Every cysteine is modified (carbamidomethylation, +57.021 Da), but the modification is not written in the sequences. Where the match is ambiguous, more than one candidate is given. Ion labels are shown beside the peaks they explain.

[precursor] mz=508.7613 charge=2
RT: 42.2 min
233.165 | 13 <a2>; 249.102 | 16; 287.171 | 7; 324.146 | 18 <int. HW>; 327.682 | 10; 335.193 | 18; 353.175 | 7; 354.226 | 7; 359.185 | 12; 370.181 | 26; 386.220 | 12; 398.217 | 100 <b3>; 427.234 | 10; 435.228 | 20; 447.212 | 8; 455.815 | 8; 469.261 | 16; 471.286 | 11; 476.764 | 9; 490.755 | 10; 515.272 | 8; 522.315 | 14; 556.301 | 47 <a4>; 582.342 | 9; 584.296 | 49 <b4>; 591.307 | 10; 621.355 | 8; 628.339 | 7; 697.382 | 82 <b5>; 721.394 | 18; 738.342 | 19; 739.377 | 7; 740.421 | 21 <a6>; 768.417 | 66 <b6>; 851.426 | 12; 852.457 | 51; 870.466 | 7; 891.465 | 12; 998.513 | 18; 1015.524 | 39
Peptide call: FLHWLATE
Conf.: 98%
Mods: none
Molecular formula: C50H69N11O12
Precursor mass error: -4.6 ppm
Share of listed intensity explained: 47%
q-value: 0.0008
Organism: Caulobacter vibrioides
Order not fixed by the main ion series: F1-H3, T7-E8

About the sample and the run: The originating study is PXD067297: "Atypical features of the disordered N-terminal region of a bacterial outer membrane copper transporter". The sample under study is from Caulobacter vibrioides NA1000. Sample details: strain: NA1000; medium: PYE. Proteins were cut into peptides with trypsin. Spectrometer: timsTOF Pro.